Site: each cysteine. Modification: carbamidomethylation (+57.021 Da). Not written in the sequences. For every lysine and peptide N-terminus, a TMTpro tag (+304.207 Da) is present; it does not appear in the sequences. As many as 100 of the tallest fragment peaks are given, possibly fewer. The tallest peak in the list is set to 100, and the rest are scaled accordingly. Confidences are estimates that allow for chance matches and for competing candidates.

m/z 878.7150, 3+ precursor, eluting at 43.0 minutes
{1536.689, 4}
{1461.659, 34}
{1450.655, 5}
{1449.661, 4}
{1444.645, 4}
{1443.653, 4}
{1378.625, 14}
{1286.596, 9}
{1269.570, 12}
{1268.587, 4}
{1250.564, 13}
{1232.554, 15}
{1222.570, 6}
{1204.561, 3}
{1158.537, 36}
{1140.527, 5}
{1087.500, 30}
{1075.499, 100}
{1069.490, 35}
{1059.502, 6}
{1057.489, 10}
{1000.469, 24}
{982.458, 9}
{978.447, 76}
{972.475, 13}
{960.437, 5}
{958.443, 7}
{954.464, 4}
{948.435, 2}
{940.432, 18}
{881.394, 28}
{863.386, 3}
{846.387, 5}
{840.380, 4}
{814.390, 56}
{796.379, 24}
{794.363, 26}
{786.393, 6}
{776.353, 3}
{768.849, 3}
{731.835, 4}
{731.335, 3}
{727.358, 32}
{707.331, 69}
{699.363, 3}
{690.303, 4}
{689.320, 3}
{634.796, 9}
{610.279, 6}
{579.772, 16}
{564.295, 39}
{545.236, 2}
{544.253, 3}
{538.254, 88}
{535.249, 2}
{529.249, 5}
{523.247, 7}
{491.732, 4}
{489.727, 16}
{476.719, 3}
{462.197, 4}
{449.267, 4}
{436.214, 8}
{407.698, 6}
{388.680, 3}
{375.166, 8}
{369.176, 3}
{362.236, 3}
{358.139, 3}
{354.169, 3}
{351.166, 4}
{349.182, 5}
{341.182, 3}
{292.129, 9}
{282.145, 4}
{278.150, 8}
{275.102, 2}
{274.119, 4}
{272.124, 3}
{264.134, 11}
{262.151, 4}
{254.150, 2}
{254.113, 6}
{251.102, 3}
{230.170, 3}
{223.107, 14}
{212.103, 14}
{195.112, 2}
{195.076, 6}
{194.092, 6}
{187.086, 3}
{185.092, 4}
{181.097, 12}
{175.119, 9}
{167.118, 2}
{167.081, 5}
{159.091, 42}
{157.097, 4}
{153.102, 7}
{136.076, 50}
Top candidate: GSDYSWSYQT[+79.9663]PPSSPSSSSSR (prob. 0.99)
Chemical formula: C103[13C]7H162N27[15N]2O44P
Calculated monoisotopic mass: 2633.1244 Da
Precursor mass error: -0.5 ppm
Explained intensity: 85%
Bonds covered: 20 of 20
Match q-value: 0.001
Protein match: Protein MTSS 2 (MTSS2, Q765P7)
Location: 251-271
Labelled peaks: 136.076 is imm. Y, 157.097 is int PS-CO, 159.091 is imm. W, 167.081 is int PS-H2O, 167.118 is int PP-CO, 175.119 is y1, 185.092 is int PS, 195.112 is int PP, 223.107 is int YS-CO, 251.102 is int YS, 254.113 is int PSS-H2O, 262.151 is y2, 264.134 is int YQ-CO, 272.124 is int PSS, 274.119 is int SW, 282.145 is int PPS, 292.129 is int YQ, 349.182 is y3, 354.169 is y7²⁺, 362.236 is b1, 369.176 is int PPSS, 388.680 is y8-H2O²⁺, 436.214 is y4, 449.267 is b2, 489.727 is y10²⁺, 523.247 is y5, 529.249 is y11-H2O²⁺, 538.254 is y11²⁺, 564.295 is b3, 579.772 is y12-H3PO4²⁺, 610.279 is y6, 689.320 is y7-H2O, 690.303 is y7-NH3, 699.363 is a4, 707.331 is y7, 727.358 is b4, 768.849 is y15-H3PO4²⁺, 776.353 is y8-H2O, 786.393 is a5, 794.363 is y8, 796.379 is b5-H2O, 814.390 is b5, 863.386 is y9-H2O, 881.394 is y9, 960.437 is y10-H2O, 972.475 is a6, 978.447 is y10, 982.458 is b6-H2O, 1000.469 is b6, 1057.489 is y11-H2O, 1059.502 is a7, 1069.490 is b7-H2O, 1075.499 is y11, 1087.500 is b7, 1158.537 is y12-H3PO4, 1222.570 is a8, 1232.554 is b8-H2O, 1250.564 is b8, 1286.596 is y13-H3PO4, 1378.625 is b9, 1449.661 is y14-H3PO4, 1450.655 is y14-H3PO4 M+1, 1461.659 is b10-H3PO4, 1536.689 is y15-H3PO4

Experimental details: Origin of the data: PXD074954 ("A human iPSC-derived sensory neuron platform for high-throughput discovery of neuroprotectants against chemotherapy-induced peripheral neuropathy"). Source organism: Homo sapiens. Conditions of this sample: run type: fraction series; extract: Fe-NTA phosphopeptide enrichment; fraction: 4. Cleavage enzyme: trypsin. Setup: Orbitrap Ascend, HCD.